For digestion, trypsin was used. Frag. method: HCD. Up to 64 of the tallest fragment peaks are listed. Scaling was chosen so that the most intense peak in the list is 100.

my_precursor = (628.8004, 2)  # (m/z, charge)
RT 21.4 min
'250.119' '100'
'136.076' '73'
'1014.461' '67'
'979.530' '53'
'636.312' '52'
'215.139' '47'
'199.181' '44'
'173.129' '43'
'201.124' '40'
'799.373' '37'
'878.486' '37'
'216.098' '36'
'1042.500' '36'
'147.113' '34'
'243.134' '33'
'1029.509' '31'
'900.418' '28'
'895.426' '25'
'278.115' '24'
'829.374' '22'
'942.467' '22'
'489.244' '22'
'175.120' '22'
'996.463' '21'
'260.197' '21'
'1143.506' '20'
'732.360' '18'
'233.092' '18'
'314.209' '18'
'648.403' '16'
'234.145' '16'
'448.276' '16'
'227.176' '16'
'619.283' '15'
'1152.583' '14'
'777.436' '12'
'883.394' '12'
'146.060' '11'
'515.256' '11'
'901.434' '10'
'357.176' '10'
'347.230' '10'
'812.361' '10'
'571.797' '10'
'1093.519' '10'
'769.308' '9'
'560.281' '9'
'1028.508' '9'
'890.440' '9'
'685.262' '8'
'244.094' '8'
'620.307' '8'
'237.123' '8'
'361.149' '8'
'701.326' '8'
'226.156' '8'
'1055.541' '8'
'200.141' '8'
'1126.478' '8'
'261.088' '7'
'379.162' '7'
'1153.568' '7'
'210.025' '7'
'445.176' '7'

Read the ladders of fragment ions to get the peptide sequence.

Precursor record: m/z 628.8004 | charge 2+ | neutral mass 1255.586 Da.

y ions in order from the C-terminus, measured from water plus a proton (19.018):
y1 175.120: +156.102 = R
y(n) 489.244: +314.124 = a gap that fits Q + W (order open)
y(n) 636.312: +147.068 = F
y(n) 799.373: +163.061 = Y
y(n) 900.418: +101.045 = T
y(n) 1014.461: +114.043 = N
y(n) 1143.506: +129.045 = E
Difference between MH+ and the last y ion: 113.09 = L/I

The b series is read from the N-terminus and starts from a proton (1.007):
b2 243.134: +242.127 = a gap that fits E + L/I, or K + N (order open)
b3 357.176: +114.042 = N

Combined: LENTYF<gap 314.124>R. These steps give only the mass of each gap. Read L as L or I.

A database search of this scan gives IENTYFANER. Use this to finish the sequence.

ANE accounts for the 314.124 gap (calc. 314.123).
The whole peptide comes to 1255.583 Da, against 1255.586 measured.

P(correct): 0.99
Annotated peaks: 175.120 (y1 +R); 489.244 (y4 +ANE); 636.312 (y5 +F); 799.373 (y6 +Y); 900.418 (y7 +T); 1014.461 (y8 +N); 1143.506 (y9 +E); 243.134 (b2 +IE); 357.176 (b3 +N); 619.283 (y5-17); 883.394 (y7-17); 996.463 (y8-18); 1126.478 (y9-17); 215.139 (a2); 136.076 (imm(Y))
Likely co-fragmented peptide: NYTTETVTLSK, 2+, precursor 628.82. Ions: 147.113 (y1); 234.145 (y2); 278.115 (b2); 347.230 (y3); 379.162 (b3); 448.276 (y4); 777.436 (y7); 878.486 (y8); 979.530 (y9)